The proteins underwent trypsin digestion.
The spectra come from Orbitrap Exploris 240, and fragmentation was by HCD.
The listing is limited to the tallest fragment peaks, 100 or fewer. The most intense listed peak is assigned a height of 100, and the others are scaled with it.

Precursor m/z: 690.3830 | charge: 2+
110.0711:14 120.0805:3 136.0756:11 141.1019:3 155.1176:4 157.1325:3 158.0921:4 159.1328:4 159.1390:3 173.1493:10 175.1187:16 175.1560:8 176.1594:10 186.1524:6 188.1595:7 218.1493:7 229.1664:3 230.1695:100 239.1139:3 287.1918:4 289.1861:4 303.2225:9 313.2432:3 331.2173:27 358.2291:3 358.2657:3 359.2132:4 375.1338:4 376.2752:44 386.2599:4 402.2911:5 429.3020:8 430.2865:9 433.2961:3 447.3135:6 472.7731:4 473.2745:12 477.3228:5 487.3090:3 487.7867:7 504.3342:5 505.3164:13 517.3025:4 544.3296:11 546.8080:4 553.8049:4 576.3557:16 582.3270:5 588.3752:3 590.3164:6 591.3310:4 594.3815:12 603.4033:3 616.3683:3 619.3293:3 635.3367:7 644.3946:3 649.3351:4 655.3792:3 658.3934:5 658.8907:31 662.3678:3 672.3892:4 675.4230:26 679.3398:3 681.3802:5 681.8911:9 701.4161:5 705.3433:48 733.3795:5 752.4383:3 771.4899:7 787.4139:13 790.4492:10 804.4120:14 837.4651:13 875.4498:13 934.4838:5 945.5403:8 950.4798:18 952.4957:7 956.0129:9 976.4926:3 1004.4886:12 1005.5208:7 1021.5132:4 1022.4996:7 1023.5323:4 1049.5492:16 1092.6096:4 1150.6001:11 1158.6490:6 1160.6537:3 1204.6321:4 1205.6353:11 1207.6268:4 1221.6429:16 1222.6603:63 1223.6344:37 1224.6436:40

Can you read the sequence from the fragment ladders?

The precursor ion (m/z 690.3830, charge 2+) has a neutral mass of 1378.751 Da.

We read the y series from the C-terminus, starting from water plus a proton (19.018):
y1 376.2752: +357.2574 = K(+229.16)
y2 505.3164: +129.0412 = E
y3 576.3557: +71.0393 = A
y4 675.4230: +99.0673 = V
y5 790.4492: +115.0262 = D
y6 950.4798: +160.0306 = C(+57.02)
y7 1049.5492: +99.0694 = V
From the last y ion to the intact peptide (MH+): 330.21 = T with the terminal +229.16

The b ladder begins at 1.007 (a proton) and is read from the N-terminus:
b1 331.2173: +330.2100 = T with the terminal +229.16
b2 430.2865: +99.0692 = V
b3 590.3164: +160.0299 = C(+57.02)
b4 705.3433: +115.0269 = D
b5 804.4120: +99.0687 = V
b6 875.4498: +71.0378 = A
b7 1004.4886: +129.0388 = E
From the final b ion to the whole peptide (MH+ minus water): 357.26 = K(+229.16)

The peptide that matches is [TMT6plex]-TVC[Carbamidomethyl]DVAEK[TMT6plex], with a calculated mass of 1378.753 Da.

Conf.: 0.99
Identified fragments: 230.1695 [intact tag], 303.2225 [a1], 331.2173 [b1], 358.2657 [y1-H2O], 375.1338 [int VC[Carbamidomethyl]D], 376.2752 [y1], 402.2911 [a2], 430.2865 [b2], 487.3090 [y2-H2O], 505.3164 [y2], 576.3557 [y3], 590.3164 [b3], 658.3934 [y4-NH3], 675.4230 [y4], 681.3802 [parent-H2O(2+)], 705.3433 [b4], 790.4492 [y5], 804.4120 [b5], 875.4498 [b6], 950.4798 [y6], 976.4926 [a7], 1004.4886 [b7], 1049.5492 [y7]